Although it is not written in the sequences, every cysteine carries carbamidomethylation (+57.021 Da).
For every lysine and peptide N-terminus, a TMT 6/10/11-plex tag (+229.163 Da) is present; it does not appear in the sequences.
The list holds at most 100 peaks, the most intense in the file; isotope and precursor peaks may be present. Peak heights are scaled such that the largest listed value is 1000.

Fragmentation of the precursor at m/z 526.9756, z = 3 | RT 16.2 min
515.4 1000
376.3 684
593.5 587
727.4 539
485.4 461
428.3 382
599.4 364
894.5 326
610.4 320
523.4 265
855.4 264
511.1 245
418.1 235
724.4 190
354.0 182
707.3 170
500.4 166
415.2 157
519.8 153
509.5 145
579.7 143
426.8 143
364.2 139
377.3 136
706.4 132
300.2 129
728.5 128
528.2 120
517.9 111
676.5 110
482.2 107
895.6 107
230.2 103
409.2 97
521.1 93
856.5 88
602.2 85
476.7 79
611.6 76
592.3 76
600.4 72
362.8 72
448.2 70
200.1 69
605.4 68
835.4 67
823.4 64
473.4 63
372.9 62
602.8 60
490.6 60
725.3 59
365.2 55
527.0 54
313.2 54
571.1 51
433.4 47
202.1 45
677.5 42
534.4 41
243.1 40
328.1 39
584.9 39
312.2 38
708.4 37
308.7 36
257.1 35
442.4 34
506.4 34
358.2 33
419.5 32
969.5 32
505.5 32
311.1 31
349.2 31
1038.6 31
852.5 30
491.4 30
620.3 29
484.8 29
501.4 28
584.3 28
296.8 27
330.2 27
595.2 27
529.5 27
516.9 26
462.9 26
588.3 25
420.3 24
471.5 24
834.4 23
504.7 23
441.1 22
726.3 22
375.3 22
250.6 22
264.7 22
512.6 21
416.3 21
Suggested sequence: QGIAQQNSFK
Assignment confidence: high
Calculated monoisotopic mass: 1577.8931 Da
Matched intensity: 53%
Cleavages seen: 7 of 9
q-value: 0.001
Neutral mass: 1577.905 Da
Residues whose order the peaks leave open: Q1-G2, I3-A4
Peaks accounted for:
300.2 b4++
330.2 a1+
364.2 b5++
376.3 y1+
377.3 y1+ isotope
415.2 b2+
416.3 b2+ isotope
426.8 y5++
428.3 b6++
485.4 b7++
500.4 a3+
519.8 b8-H2O++
523.4 y2+
592.3 y3-H2O+
593.5 b9-H2O++
599.4 b4+
600.4 b4+ isotope
602.2 b9++ or y9-H2O++
610.4 y3+
706.4 y4-H2O+
707.3 y4-NH3+
708.4 y4-NH3+ isotope
724.4 y4+
725.3 y4+ isotope
727.4 b5+
728.5 b5+ isotope
852.5 y5+
855.4 b6+
856.5 b6+ isotope
969.5 b7+
1038.6 b8-H2O+

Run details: organism=Escherichia coli. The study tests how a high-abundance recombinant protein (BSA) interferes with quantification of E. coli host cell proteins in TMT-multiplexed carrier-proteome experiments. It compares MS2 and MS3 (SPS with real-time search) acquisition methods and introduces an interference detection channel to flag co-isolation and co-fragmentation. Experimental condition: strain: DH5-alpha; material: cell lysate digest; medium: LB broth. Digested with trypsin. The measurements used Orbitrap Fusion as the mass spectrometer and CID for fragmentation. Fragment m/z values are accurate only to about 0.5.